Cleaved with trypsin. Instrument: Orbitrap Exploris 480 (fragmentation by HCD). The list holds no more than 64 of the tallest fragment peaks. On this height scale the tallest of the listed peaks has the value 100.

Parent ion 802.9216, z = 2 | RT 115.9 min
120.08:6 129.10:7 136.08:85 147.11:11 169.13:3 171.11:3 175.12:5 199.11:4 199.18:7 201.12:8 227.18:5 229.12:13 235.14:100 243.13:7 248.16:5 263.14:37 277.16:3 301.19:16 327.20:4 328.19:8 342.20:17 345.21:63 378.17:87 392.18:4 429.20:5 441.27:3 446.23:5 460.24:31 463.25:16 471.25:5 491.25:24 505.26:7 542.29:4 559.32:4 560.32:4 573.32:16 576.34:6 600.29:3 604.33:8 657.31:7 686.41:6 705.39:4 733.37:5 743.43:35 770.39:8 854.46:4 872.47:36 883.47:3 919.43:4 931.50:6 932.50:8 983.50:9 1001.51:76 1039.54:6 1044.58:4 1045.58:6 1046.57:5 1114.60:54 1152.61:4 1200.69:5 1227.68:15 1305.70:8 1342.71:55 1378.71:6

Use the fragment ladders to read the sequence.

For the precursor at m/z 802.9216 in charge state 2+, the neutral mass is 1603.829 Da.

y series | from C-terminus | start H2O + H+ (19.018):
y1 147.11: +128.09 = K
y2 248.16: +101.05 = T
y3 345.21: +97.05 = P
y4 460.24: +115.03 = D
y5 573.32: +113.08 = L/I
y6 686.41: +113.09 = L/I
y7 743.43: +57.02 = G
y8 872.47: +129.04 = E
y9 1001.51: +129.04 = E
y10 1114.60: +113.09 = L/I
y11 1227.68: +113.08 = L/I
y12 1342.71: +115.03 = D
What is left from the last y ion to MH+: 262.13 = a gap consistent with V + Y

b ladder, read from the N-terminal end, beginning with a proton (1.007):
b2 263.14: +262.13 = a gap consistent with V + Y
b3 378.17: +115.03 = D
b4 491.25: +113.08 = L/I
b5 604.33: +113.08 = L/I
b6 733.37: +129.04 = E
b 919.43: +186.06 = a gap consistent with W, or A + D, or E + G

Result: [262.13]DLLEEGLLDPTK, incomplete where a mass is shown. Read L as L or I.

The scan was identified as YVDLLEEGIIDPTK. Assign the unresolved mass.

Gap 262.13 -> YV (262.132)
Total: 1603.835 Da calculated, 1603.829 Da from the precursor.

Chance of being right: 99%
Peaks accounted for: 147.11 (y1+) | 248.16 (y2+) | 345.21 (y3+) | 460.24 (y4+) | 573.32 (y5+) | 686.41 (y6+) | 743.43 (y7+) | 872.47 (y8+) | 1001.51 (y9+) | 1114.60 (y10+) | 1227.68 (y11+) | 1342.71 (y12+) | 263.14 (b2+) | 378.17 (b3+) | 491.25 (b4+) | 604.33 (b5+) | 733.37 (b6+) | 919.43 (b8+) | 129.10 (y1-H2O+) | 327.20 (y3-H2O+) | 328.19 (y3-NH3+) | 854.46 (y8-H2O+) | 983.50 (y9-H2O+) | 235.14 (a2+) | 463.25 (a4+) | 576.34 (a5+) | 171.11 (internal-GI) | 199.11 (internal-PT) | 199.18 (internal-LL-CO) | 201.12 (internal-DL-CO) | 227.18 (internal-LL) | 229.12 (internal-DL) | 243.13 (internal-LE) | 342.20 (internal-DLL) | 429.20 (internal-LEEG) | 441.27 (internal-VDLL) | 471.25 (internal-DLLE) | 136.08 (Imm-Y)